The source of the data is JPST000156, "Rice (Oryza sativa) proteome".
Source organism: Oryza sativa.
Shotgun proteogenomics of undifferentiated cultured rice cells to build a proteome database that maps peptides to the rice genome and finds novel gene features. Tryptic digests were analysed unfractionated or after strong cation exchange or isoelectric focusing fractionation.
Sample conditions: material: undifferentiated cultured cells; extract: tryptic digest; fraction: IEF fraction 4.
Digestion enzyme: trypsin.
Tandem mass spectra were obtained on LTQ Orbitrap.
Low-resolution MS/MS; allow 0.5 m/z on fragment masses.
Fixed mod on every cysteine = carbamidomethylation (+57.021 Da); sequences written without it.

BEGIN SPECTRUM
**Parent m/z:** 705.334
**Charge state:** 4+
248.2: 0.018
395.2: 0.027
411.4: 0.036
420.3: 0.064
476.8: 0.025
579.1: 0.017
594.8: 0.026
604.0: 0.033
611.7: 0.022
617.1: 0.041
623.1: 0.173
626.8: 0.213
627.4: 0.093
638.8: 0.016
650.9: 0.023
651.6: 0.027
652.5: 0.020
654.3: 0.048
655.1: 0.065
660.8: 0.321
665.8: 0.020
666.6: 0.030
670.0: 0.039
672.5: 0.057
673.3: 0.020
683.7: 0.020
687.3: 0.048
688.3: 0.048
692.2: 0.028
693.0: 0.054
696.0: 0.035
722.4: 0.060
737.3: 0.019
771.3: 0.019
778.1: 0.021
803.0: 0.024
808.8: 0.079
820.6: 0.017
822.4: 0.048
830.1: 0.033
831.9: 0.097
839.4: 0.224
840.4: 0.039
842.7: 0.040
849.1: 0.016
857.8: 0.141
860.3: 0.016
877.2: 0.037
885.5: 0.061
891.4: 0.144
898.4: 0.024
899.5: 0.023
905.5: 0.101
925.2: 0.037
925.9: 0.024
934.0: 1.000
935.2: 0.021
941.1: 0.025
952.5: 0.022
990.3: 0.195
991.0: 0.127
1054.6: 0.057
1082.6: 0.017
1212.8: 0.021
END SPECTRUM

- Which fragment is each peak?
  b17²⁺	934.0
b18³⁺	660.8
y7	839.4
b18²⁺	990.3
b17³⁺	623.1
b24³⁺	891.4
b23³⁺	857.8
b16²⁺	905.5
b15²⁺	831.9
b19²⁺	1054.6
b6	672.5
y7 isotope	840.4
b12²⁺	696.0
y3	395.2
y8	952.5
b22²⁺	1212.8
b6 isotope	673.3
y2	248.2

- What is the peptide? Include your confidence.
  INSVEEGIHHCNASNFGLQGCVFTK
Reliability: 99%

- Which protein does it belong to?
  NADP-dependent glyceraldehyde-3-phosphate dehydrogenase (Q84PC4), residues 414 to 438; the same sequence is also encoded elsewhere (other genes: 2).

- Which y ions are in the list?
  y2, y3, y7 and y8.

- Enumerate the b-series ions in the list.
  b6, b12, b15, b16, b17, b18, b19, b22, b23 and b24.